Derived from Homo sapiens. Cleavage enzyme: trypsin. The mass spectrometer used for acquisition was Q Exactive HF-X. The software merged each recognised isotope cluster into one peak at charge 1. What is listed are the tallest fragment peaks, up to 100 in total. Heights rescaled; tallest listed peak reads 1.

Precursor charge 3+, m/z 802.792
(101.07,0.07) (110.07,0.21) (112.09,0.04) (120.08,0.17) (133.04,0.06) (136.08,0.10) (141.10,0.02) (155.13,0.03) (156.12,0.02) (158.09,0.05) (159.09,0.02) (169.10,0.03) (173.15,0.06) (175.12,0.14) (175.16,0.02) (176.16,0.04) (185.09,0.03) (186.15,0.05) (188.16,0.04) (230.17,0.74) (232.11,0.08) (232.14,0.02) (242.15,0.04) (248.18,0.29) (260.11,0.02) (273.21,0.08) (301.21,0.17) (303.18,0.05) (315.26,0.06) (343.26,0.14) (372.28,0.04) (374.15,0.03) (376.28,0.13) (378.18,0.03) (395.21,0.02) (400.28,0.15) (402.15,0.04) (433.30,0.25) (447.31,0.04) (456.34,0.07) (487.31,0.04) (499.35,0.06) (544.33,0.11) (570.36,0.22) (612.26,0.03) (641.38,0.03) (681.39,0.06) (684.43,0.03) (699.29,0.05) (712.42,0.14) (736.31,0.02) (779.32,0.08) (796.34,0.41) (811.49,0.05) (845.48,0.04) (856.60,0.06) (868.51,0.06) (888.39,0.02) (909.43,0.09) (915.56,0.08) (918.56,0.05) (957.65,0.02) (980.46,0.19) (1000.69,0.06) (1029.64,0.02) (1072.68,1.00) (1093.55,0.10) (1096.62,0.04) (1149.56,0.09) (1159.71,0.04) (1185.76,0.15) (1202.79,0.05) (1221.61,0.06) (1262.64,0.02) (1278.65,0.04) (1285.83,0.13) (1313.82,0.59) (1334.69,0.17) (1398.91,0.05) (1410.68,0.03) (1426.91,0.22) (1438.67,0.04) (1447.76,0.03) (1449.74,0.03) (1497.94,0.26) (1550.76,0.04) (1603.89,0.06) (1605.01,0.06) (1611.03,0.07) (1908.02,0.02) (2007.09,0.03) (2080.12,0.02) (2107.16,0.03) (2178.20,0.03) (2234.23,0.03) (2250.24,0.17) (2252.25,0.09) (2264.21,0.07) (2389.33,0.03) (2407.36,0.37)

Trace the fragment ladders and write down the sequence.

The precursor m/z of 802.792 at charge 3+ translates to a neutral mass of 2405.354 Da.

y fragments, read from the C-terminus, starting with one water and one proton (19.018):
y1 175.12: +156.10 = R
y2 232.14: +57.02 = G
y3 395.21: +163.07 = Y
y5 612.26: +217.05 = a gap (could be C(+57.02) + G, in either order)
y6 699.29: +87.03 = S
y7 796.34: +97.05 = P
y8 909.43: +113.09 = L/I
y9 980.46: +71.03 = A
y10 1093.55: +113.09 = L/I
y11 1221.61: +128.06 = Q
y12 1334.69: +113.08 = L/I
y14 1550.76: +216.07 = a gap (could be D + T, or E + S, in either order)
y15 1908.02: +357.26 = K(+229.16)
y16 2007.09: +99.07 = V
Beyond the last y ion, up to the whole peptide (MH+): 399.27 = a gap (could be A + V, or G + L/I, after taking off the terminal +229.16, in either order)

Reading from the N-terminal end, the b series starts at a proton (1.007):
b1 301.21: +300.20 = A with the terminal +229.16
b2 400.28: +99.07 = V
b3 499.35: +99.07 = V
b4 856.60: +357.25 = K(+229.16)
b5 957.65: +101.05 = T
b6 1072.68: +115.03 = D
b7 1185.76: +113.08 = L/I
b8 1313.82: +128.06 = Q
b9 1426.91: +113.09 = L/I
b10 1497.94: +71.03 = A
b11 1611.03: +113.09 = L/I

Combined: (tmt)-AVVK(tmt)TDLQLALPS[gap 217.05]YGR. These steps give only the mass of each gap. Leu and Ile weigh the same, so both are written L.

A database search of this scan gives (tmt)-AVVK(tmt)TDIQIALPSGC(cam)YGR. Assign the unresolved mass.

217.05 = GC(cam) (calculated 217.052)
Total: 2405.351 Da calculated, 2405.354 Da from the precursor.

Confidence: 0.99
Peaks accounted for: 101.07 -> imm. Q | 112.09 -> imm. R-NH3 | 133.04 -> imm. C(cam) | 136.08 -> imm. Y | 158.09 -> y1-NH3 | 175.12 -> y1 | 185.09 -> int PS | 230.17 -> cleaved tag | 232.14 -> y2 | 242.15 -> int IQ | 273.21 -> a1 | 301.21 -> b1 | 372.28 -> a2 | 378.18 -> y3-NH3 | 395.21 -> y3 | 400.28 -> b2 | 402.15 -> int PSGC(cam) | 499.35 -> b3 | 612.26 -> y5 | 699.29 -> y6 | 779.32 -> y7-NH3 | 796.34 -> y7 | 856.60 -> b4 | 909.43 -> y8 | 957.65 -> b5 | 980.46 -> y9 | 1072.68 -> b6 | 1093.55 -> y10 | 1185.76 -> b7 | 1221.61 -> y11 | 1285.83 -> a8 | 1313.82 -> b8 | 1334.69 -> y12 | 1398.91 -> a9 | 1426.91 -> b9 | 1497.94 -> b10 | 1550.76 -> y14 | 1611.03 -> b11 | 1908.02 -> y15 | 2007.09 -> y16